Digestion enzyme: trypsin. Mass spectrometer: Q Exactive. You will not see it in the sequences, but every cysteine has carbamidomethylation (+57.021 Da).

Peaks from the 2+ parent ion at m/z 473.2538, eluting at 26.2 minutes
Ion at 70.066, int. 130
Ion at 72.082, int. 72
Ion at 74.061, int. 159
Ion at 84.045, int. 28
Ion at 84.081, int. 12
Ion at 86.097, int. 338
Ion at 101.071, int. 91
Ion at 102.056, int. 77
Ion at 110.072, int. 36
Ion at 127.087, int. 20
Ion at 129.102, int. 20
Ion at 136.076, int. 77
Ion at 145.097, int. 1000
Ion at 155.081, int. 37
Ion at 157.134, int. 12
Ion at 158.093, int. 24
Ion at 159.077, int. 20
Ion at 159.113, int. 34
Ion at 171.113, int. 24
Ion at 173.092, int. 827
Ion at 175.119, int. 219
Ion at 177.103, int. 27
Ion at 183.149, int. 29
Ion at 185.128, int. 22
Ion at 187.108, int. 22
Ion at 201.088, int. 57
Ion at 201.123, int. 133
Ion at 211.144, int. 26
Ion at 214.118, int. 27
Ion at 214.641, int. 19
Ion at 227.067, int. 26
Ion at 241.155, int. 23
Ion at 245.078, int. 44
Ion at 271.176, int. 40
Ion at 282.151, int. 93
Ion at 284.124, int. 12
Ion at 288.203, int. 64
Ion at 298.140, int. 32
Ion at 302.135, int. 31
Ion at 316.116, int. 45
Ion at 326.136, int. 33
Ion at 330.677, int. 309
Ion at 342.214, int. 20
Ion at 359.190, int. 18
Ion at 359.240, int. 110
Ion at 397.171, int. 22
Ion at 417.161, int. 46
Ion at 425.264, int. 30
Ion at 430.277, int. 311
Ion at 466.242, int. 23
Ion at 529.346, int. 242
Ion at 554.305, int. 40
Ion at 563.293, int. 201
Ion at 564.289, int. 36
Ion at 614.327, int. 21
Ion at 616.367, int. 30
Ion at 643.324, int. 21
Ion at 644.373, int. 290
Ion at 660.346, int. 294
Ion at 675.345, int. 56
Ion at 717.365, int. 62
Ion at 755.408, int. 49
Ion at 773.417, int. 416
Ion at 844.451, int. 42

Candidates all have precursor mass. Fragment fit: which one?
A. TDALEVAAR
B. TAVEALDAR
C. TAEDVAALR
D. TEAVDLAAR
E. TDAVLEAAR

Answer: C, TAEDVAALR.

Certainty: high, 99%
Explained peaks: 145.097: a2, 173.092: b2, 773.417: y7, 86.097: L/I immonium, 430.277: y4, 644.373: y6, 529.346: y5, 175.119: y1, 74.061: a1, 359.240: y3, 102.056: E immonium, 72.082: V immonium, 288.203: y2, 201.088: int. AE, 755.408: y7-H2O, 417.161: b4, 316.116: int. AED, 245.078: int. ED, 844.451: y8, 271.176: y2-NH3, 155.081: b2-H2O, 302.135: b3, 84.045: E-H2O immonium, 227.067: int. ED-H2O, 158.093: y1-NH3, 171.113: int. VA, 185.128: int. AL, 342.214: y3-NH3, 157.134: int. AL-CO, 284.124: b3-H2O